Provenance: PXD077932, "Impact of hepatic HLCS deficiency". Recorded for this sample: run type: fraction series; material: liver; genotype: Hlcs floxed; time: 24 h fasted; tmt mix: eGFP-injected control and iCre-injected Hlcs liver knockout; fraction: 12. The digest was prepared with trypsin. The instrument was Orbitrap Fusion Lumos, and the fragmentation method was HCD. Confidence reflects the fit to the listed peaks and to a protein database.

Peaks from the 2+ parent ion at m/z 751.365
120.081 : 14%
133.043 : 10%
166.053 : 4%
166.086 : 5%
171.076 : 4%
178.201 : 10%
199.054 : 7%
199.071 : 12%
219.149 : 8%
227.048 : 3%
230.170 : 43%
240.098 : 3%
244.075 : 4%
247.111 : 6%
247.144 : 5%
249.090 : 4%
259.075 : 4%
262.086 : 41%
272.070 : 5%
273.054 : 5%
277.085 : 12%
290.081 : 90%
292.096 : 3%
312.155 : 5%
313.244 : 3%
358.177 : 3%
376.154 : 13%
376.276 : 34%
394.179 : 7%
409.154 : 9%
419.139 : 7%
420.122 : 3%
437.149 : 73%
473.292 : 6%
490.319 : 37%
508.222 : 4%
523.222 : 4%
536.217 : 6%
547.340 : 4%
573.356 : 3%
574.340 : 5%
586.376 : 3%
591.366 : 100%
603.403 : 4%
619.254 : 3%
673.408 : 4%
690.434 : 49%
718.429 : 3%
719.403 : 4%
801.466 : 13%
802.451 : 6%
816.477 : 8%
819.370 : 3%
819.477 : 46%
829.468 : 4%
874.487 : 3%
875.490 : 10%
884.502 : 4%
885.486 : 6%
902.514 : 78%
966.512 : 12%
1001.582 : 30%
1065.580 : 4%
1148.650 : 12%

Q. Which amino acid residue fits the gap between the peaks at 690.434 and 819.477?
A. Here the gap is 129.043, a match for glutamate (E) with its residue mass of 129.043.

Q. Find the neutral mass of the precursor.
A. Taking the proton mass 1.00728 off the m/z and then multiplying by 2 gives 1500.715 Da.

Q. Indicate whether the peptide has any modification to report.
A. Yes, report carbamidomethylation on C1, oxidation on M5 and a TMT 6/10/11-plex tag on K10.

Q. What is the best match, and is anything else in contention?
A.
- C[+57.0215]EFVM[+15.9949]EVTNK[+229.1629] | 0.99

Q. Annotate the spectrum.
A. 120.081 imm(F); 133.043 a1; 219.149 FV-28 internal; 230.170 whole tag; 247.111 VM[+15.9949] internal; 247.144 FV internal; 249.090 M[+15.9949]E-28 internal; 259.075 M[+15.9949]E-18 internal; 262.086 a2; 272.070 b2-18; 277.085 M[+15.9949]E internal; 290.081 b2; 376.154 VM[+15.9949]E internal; 376.276 y1; 394.179 FVM[+15.9949] internal; 409.154 a3; 419.139 b3-18; 437.149 b3; 473.292 y2-17; 490.319 y2; 508.222 a4; 523.222 EFVM[+15.9949] internal; 536.217 b4; 573.356 y3-18; 574.340 y3-17; 591.366 y3; 619.254 b5-64; 673.408 y4-17; 690.434 y4; 801.466 y5-18; 802.451 y5-17; 819.477 y5; 902.514 y6-64; 966.512 y6; 1001.582 y7-64; 1065.580 y7; 1148.650 y8-64

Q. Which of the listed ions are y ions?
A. y1, y2, y3, y4, y5, y6 and y7.